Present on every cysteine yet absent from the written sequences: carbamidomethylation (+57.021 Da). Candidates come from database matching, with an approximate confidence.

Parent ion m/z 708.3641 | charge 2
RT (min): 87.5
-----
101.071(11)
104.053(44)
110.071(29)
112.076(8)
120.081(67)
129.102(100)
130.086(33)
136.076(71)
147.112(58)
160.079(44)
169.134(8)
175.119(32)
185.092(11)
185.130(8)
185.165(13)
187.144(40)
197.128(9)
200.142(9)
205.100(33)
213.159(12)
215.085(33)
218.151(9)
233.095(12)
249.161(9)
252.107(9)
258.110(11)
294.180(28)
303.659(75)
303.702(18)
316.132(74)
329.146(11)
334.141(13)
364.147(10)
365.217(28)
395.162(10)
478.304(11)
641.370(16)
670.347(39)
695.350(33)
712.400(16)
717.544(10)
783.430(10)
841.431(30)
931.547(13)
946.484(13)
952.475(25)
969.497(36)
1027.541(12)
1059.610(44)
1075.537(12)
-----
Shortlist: {"MTTLQEAYLAFK": "99%"}
Elemental formula: C65H102N14O19S
Explained intensity: 60%
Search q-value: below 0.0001
Protein match: Cyclase family protein (IGS65_002435, A0AAX1K497)
Organism: Streptococcus mutans
Neutral mass: 1414.714 Da
Interpreted peaks:
101.071 → immonium Q
104.053 → immonium M
120.081 → immonium F
129.102 → y(1)-H2O
130.086 → y(1)-NH3
136.076 → immonium Y
147.112 → y(1)
185.130 → internal LA
205.100 → a(2)
215.085 → b(2)-H2O
233.095 → b(2)
258.110 → internal QE
294.180 → y(2)
316.132 → b(3)-H2O
329.146 → internal QEA
334.141 → b(3)
364.147 → internal EAY
365.217 → y(3)
478.304 → y(4)
641.370 → y(5)
712.400 → y(6)
841.431 → y(7)
952.475 → y(8)-NH3
969.497 → y(8)

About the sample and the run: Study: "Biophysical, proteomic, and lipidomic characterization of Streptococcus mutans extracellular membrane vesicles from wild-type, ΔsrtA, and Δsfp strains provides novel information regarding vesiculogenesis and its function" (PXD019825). Derived from Streptococcus mutans serotype C. The sample: material: cytoplasmic membrane; medium: Terleckyj defined medium; genotype: wild type. The proteins had been digested by trypsin. The instrument used was Q Exactive HF.